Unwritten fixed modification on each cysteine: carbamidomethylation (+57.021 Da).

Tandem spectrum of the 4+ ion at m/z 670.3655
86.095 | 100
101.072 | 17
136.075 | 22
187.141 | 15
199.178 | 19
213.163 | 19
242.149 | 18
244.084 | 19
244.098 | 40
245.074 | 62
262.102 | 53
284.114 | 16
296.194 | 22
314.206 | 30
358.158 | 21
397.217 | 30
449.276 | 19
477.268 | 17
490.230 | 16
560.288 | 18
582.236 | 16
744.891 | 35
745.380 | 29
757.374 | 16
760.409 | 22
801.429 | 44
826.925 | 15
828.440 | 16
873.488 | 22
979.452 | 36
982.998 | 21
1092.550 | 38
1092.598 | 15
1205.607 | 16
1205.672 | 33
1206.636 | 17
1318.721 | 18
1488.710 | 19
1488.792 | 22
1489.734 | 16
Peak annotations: imm(L/I) 86.095; imm(Y) 136.075; y2-NH3 245.074; y2 262.102; b3-H2O 296.194; b3 314.206; y3-NH3 358.158; a4 449.276; b4 477.268; b18++ 982.998
Rank 1: IVTYPGELLLQGVHDDVDIILLQD
How sure: high, 90%
Modified residues: none
Precursor mass error: +4.3 ppm
Share of listed intensity explained: 35%
Cleavages seen: 4 of 23
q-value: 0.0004
Neutral mass: 2677.433 Da

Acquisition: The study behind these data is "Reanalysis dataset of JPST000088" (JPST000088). Species: Homo sapiens. Raw data were re-searched with three search engines and a combined score under target-decoy FDR control. Runs are repeated analyses of the same fibroblast line, with no experimental groups. Peptides were produced with trypsin as the protease. The instrument in this experiment was TripleTOF 5600.